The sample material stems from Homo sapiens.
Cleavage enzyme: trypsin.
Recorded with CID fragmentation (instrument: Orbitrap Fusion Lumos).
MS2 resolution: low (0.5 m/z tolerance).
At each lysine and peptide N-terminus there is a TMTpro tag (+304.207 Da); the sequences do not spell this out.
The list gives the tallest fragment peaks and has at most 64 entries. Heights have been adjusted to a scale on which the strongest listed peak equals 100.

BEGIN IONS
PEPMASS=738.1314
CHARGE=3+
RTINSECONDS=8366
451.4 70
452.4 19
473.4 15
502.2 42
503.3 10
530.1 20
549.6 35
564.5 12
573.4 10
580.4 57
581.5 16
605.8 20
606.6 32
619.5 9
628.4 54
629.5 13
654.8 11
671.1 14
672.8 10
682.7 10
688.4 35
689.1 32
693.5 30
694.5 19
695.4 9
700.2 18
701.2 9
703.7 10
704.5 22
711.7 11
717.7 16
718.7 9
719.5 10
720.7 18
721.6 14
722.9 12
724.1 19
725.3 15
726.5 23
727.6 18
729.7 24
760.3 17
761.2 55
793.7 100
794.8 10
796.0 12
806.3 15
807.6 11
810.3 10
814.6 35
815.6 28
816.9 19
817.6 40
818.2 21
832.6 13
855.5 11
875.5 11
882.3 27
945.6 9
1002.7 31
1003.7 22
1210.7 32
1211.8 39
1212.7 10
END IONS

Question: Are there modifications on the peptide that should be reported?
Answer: No, none.

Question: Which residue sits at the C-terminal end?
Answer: Lysine (K)

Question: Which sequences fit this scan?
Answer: VVPTLPEGLPVLLEK
Estimated confidence: firm

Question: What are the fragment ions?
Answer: y1 at 451.4 | y1+i at 452.4 | b8^2 at 549.6 | y2 at 580.4 | y2+i at 581.5 | b9^2 at 605.8 | y3 at 693.5 | y10^2 at 700.2 | b5 at 814.6 | y13^2 at 855.5 | y6 at 1002.7 | y6+i at 1003.7 | b9 at 1210.7

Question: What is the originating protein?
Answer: Ubinuclein-2 (UBN2, Q6ZU65), residues 444 to 458.

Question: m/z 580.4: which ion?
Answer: The peak at m/z 580.4 comes from y2, that is, the last 2 residues (EK), charge 1+.

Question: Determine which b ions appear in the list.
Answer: b5, b8 and b9.